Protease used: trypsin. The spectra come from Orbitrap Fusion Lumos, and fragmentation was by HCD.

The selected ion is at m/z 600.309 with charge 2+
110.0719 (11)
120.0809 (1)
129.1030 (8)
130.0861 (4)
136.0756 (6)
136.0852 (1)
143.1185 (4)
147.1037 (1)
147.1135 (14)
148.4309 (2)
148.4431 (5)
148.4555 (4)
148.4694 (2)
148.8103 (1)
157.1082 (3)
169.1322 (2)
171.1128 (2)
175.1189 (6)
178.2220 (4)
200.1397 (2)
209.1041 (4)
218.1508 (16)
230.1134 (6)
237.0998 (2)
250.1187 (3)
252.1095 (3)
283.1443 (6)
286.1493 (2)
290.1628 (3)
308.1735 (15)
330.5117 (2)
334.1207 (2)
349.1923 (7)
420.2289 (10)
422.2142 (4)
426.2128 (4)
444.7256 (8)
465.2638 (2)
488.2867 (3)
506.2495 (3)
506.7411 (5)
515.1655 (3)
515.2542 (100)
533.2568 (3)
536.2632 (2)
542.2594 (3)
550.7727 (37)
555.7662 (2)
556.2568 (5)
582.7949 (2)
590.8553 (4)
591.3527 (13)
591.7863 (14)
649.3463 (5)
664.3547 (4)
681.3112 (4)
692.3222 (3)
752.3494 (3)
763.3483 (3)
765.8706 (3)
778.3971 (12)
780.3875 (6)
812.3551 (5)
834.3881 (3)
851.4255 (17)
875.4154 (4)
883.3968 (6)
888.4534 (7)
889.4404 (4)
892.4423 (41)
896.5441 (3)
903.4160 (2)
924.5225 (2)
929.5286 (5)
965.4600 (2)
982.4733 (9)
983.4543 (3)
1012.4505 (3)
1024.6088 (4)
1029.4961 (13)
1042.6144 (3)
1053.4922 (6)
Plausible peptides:
1. VAHNNLMAMAK | secure
Chemical formula: C50H86N16O14S2
Monoisotopic mass: 1198.5951 Da
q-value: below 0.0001
Measured neutral mass: 1198.603 Da
Order not shown by the fragments: none
Marked peaks: {"515.2542": "y9(2+)", "892.4423": "y8", "550.7727": "y10(2+)", "851.4255": "b8", "218.1508": "y2", "308.1735": "b3", "147.1135": "y1", "591.7863": "precursor-NH3(2+)", "1029.4961": "y9", "778.3971": "y7", "110.0719": "imm(H)", "420.2289": "y4", "982.4733": "b9", "129.1030": "y1-H2O", "349.1923": "y3", "780.3875": "b7", "1053.4922": "b10", "506.7411": "y9-NH3(2+)", "649.3463": "b6", "209.1041": "int. AH", "426.2128": "b8(2+)", "130.0861": "y1-NH3", "422.2142": "b4", "875.4154": "y8-NH3", "143.1185": "a2", "664.3547": "y6", "834.3881": "b8-NH3", "252.1095": "int. HN", "290.1628": "b3-H2O", "763.3483": "b7-NH3", "542.2594": "y10-NH3(2+)", "536.2632": "b5", "200.1397": "y2-H2O", "171.1128": "b2"}